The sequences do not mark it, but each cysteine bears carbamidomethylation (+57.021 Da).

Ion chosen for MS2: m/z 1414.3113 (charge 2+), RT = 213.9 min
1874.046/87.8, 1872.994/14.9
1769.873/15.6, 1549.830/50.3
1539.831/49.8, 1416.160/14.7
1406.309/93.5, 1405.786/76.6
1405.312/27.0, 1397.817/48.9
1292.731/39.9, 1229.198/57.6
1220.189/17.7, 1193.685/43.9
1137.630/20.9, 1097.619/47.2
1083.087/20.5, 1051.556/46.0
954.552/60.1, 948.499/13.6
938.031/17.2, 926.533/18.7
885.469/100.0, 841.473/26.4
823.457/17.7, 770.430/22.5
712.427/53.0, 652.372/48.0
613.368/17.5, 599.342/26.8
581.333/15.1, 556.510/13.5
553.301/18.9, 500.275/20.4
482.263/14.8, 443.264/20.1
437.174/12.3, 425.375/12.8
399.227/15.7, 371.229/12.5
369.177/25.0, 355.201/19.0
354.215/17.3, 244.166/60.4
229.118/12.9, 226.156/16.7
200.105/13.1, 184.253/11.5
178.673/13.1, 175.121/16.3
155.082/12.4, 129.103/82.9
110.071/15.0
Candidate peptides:
#1 EIKEVIELPVKHPELFEALGIAQPK	highly likely
Chemical formula: C132H215N31O37; Theoretical neutral mass: 2826.5895 Da; Mass error: +6.6 ppm; Cleavages seen: 11 of 24; Protein match: 26S proteasome regulatory subunit 8 (PSMC5, P62195); Location: 160-184; Taxon: Homo sapiens; Precursor neutral mass: 2826.608 Da
Peak identities: 110.071: H immonium; 129.103: y1-18; 200.105: int AQ; 226.156: y2-18; 229.118: int EV; 244.166: y2; 354.215: y3-18; 355.201: y3-17; 371.229: b3; 443.264: y4; 482.263: b4-18; 500.275: b4; 581.333: b5-18; 599.342: b5; 613.368: y6; 712.427: b6; 823.457: b7-18; 841.473: b7; 926.533: y9; 954.552: b8; 1220.189: b22-17(2+); 1229.198: y22(2+); 1292.731: b23(2+); 1397.817: b12-18; 1405.312: precursor-18(2+); 1405.786: precursor-17(2+); 1549.830: y14; 1874.046: y17

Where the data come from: Derived from Homo sapiens. Sample conditions: material: cell line; strain: IOSE397. The protein sample was treated with trypsin for digestion. Fragmentation type: HCD.